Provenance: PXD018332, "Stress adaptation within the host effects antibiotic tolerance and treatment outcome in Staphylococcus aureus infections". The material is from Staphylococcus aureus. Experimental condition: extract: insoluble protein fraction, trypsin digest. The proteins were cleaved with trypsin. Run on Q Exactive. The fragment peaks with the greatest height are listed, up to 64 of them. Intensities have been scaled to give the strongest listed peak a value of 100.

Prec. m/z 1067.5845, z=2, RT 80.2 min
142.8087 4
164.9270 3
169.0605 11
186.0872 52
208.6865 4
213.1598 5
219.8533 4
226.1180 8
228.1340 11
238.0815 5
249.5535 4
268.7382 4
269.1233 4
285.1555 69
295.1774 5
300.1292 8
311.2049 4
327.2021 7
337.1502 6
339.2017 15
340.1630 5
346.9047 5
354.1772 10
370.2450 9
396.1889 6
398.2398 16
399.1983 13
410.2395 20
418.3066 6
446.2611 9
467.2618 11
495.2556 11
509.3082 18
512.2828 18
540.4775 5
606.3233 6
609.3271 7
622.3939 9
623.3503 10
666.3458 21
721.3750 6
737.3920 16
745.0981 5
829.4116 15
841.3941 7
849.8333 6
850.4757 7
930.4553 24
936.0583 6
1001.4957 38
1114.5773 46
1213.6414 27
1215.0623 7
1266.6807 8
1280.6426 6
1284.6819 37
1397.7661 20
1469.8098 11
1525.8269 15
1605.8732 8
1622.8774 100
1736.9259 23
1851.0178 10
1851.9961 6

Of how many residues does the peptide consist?
21 residues in total.

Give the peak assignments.
* 169.0605 = b2-NH3
* 186.0872 = b2
* 213.1598 = int. VI
* 226.1180 = int. PGA
* 228.1340 = int. QV
* 269.1233 = int. NPG
* 285.1555 = b3
* 327.2021 = int. VIN
* 339.2017 = int. PGAI
* 340.1630 = int. NPGA
* 370.2450 = a4
* 398.2398 = b4
* 410.2395 = int. PGAIA
* 446.2611 = y4
* 495.2556 = b5-NH3
* 509.3082 = int. PGAIAV
* 512.2828 = b5
* 737.3920 = b8
* 829.4116 = y7
* 850.4757 = b9
* 930.4553 = y8
* 1001.4957 = y9
* 1114.5773 = y10
* 1213.6414 = y11
* 1266.6807 = y12-H2O
* 1284.6819 = y12
* 1397.7661 = y13
* 1525.8269 = b16
* 1622.8774 = y16
* 1736.9259 = y17

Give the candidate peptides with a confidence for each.
GQVINPGAIAVLATYGYAEVK (confidence 0.99)

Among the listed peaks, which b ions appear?
b2, b3, b4, b5, b8, b9 and b16.

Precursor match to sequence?
m/z calculated: 1067.5808. Resulting error: +3.5 ppm.